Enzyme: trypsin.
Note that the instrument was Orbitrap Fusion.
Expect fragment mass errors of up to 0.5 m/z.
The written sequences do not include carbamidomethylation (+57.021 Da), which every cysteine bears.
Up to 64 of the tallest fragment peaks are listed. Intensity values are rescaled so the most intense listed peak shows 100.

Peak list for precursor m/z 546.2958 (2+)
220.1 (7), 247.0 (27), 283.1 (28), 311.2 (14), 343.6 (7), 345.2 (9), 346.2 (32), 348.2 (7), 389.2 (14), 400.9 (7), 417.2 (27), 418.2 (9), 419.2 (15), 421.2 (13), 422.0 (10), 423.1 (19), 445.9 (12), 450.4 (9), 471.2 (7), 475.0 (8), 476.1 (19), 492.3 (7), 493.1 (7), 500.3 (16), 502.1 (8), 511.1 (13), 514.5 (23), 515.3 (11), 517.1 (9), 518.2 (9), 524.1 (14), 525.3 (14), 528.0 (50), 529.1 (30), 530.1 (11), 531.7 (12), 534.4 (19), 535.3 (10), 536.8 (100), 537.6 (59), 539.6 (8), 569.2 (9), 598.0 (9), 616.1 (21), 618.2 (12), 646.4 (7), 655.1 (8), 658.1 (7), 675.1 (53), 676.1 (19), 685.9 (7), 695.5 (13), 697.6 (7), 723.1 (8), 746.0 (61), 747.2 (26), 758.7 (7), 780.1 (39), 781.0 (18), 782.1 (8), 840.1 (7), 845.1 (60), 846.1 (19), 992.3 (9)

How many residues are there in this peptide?
12 residues in total.

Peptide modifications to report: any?
No, none to report.

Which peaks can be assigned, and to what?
{"419.2": "y4", "476.1": "y5 +G", "618.2": "y7 +AA", "675.1": "y8 +G", "746.0": "y9 +A", "845.1": "y10 +V", "423.1": "y10(2+)", "992.3": "y11 +F", "247.0": "b2 +VF", "346.2": "b3 +V", "417.2": "b4 +A", "616.1": "b7 +GAA", "658.1": "y8-17", "655.1": "b8-18", "389.2": "a4", "418.2": "b4 M+1", "676.1": "y8 M+1", "747.2": "y9 M+1", "846.1": "y10 M+1"}

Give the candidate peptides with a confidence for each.
#1 VFVAGAAGNTGK [99%]

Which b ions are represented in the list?
b2, b3, b4 and b7.

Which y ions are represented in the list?
y4, y5, y7, y8, y9, y10 and y11.